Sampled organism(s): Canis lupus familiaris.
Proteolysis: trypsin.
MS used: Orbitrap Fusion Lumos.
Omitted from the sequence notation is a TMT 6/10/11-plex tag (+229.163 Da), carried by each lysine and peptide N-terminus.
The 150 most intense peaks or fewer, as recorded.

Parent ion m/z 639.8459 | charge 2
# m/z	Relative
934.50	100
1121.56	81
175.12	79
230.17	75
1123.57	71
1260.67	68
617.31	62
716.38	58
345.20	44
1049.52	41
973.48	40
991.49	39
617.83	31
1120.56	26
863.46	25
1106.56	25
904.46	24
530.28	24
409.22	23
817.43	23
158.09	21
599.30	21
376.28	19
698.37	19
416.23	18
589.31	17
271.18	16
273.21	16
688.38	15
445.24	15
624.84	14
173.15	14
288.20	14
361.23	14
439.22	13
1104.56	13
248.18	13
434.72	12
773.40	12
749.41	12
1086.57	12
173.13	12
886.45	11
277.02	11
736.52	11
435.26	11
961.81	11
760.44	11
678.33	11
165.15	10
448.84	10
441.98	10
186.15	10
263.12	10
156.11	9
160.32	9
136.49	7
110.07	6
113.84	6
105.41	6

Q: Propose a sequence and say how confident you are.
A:
#1 DANSVTSSLR (confidence 99%)

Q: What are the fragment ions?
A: 158.09 y1-17 | 175.12 y1 | 230.17 intact tag | 271.18 y2-17 | 288.20 y2 | 345.20 b1 | 416.23 b2 | 445.24 y4-17 | 530.28 b3 | 589.31 a4 | 599.30 b4-18 | 617.31 b4 | 688.38 a5 | 698.37 b5-18 | 716.38 b5 | 749.41 y7 | 817.43 b6 | 863.46 y8 | 886.45 b7-18 | 904.46 b7 | 934.50 y9 | 973.48 b8-18 | 991.49 b8 | 1086.57 b9-18 | 1104.56 b9

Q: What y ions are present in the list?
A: y1, y2, y7, y8 and y9.

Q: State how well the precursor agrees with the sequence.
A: Compared with the calculated m/z (639.8462), the error amounts to -0.5 ppm.

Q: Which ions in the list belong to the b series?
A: b1, b2, b3, b4, b5, b6, b7, b8 and b9.